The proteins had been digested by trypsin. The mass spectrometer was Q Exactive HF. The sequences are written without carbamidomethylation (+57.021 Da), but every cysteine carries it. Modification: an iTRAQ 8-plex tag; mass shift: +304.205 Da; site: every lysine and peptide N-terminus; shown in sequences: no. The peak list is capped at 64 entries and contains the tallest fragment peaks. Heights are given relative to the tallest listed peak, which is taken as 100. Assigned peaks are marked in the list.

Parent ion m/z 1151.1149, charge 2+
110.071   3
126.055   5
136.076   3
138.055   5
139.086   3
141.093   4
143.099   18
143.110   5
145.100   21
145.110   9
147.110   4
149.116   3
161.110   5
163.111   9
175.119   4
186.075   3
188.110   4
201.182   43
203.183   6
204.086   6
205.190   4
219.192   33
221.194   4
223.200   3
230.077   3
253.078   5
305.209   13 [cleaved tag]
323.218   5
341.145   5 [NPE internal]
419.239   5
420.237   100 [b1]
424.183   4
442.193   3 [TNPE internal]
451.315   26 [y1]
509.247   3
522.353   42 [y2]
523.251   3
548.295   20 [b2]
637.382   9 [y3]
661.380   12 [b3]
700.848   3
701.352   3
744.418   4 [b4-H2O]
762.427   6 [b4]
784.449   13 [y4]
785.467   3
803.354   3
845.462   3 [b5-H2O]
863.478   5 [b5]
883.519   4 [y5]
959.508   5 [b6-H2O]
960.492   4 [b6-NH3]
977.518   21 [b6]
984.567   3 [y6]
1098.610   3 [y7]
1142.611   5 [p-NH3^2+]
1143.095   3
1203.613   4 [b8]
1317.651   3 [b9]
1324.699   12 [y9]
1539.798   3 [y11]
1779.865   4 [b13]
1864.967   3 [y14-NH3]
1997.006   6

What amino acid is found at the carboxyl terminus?
Lysine, written K.

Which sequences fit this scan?
1. N(deam)QLTTNPENTVFDAK - very high, 99%

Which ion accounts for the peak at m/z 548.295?
Peak at m/z 548.295, assigned b2: the first 2 residues (NQ), charge 1+.